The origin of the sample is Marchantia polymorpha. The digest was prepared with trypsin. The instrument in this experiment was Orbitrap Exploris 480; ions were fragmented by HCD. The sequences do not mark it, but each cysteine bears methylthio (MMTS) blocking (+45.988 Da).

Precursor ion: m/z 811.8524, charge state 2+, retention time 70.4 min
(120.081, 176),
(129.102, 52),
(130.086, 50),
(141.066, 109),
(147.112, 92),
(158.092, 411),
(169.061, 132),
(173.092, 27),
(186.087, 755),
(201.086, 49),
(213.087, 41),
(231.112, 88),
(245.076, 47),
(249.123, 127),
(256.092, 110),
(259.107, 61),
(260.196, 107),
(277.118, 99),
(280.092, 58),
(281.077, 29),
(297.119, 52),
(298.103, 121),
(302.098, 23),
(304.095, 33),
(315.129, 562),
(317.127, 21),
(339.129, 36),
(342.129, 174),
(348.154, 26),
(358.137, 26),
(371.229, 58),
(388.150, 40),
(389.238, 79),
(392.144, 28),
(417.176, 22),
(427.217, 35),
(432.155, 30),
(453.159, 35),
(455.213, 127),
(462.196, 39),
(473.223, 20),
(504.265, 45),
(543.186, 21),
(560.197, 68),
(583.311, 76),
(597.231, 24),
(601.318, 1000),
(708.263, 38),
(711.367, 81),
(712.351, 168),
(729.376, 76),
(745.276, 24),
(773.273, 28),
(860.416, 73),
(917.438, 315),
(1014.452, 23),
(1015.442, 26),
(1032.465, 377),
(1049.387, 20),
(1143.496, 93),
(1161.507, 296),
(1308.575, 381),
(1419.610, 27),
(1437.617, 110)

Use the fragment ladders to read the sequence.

For the precursor at m/z 811.8524 in charge state 2+, the neutral mass is 1621.690 Da.

y ladder, starting at 19.018 for water plus a proton, read from the C-terminus:
y1 147.112: +128.094 = K
y2 260.196: +113.084 = L/I
y3 389.238: +129.042 = E
y4 504.265: +115.027 = D
y5 601.318: +97.053 = P
y6 729.376: +128.058 = Q
y7 860.416: +131.040 = M
y8 917.438: +57.022 = G
y9 1032.465: +115.027 = D
y10 1161.507: +129.042 = E
y11 1308.575: +147.068 = F
y12 1437.617: +129.042 = E
From: last y ion; to: whole peptide (MH+); difference: 185.08 = a gap that fits A + N, or G + Q (order open)

The b ions, taken from the N-terminus, build up from a proton (1.007):
b2 186.087: +185.080 = a gap that fits A + N, or G + Q (order open)
b3 315.129: +129.042 = E
b4 462.196: +147.067 = F

Putting the steps together: (185.080 Da)EFEDGMQPDELK. This is not a full sequence. L is written for L/I.

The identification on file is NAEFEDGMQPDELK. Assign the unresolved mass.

185.080 = NA (calculated 185.080)
The peptide's calculated mass is 1621.693 Da.

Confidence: 0.99
What each peak is: 120.081 immonium F; 129.102 y1-H2O; 130.086 y1-NH3; 147.112 y1; 158.092 a2; 169.061 b2-NH3; 173.092 AE-CO internal; 186.087 b2; 201.086 AE internal; 213.087 PD internal; 245.076 ED internal; 249.123 EF-CO internal; 259.107 EF-H2O internal; 260.196 y2; 277.118 EF internal; 297.119 b3-H2O; 298.103 b3-NH3; 302.098 EDG internal; 304.095 DGM internal; 315.129 b3; 317.127 GMQ internal; 342.129 PDE internal; 348.154 AEF internal; 371.229 y3-H2O; 389.238 y3; 392.144 FED internal; 432.155 DGMQ internal; 455.213 PDEL internal; 462.196 b4; 504.265 y4; 583.311 y5-H2O; 601.318 y5; 711.367 y6-H2O; 712.351 y6-NH3; 729.376 y6; 745.276 b7-H2O; 860.416 y7; 917.438 y8; 1014.452 y9-H2O; 1015.442 y9-NH3; 1032.465 y9; 1143.496 y10-H2O; 1161.507 y10; 1308.575 y11; 1419.610 y12-H2O; 1437.617 y12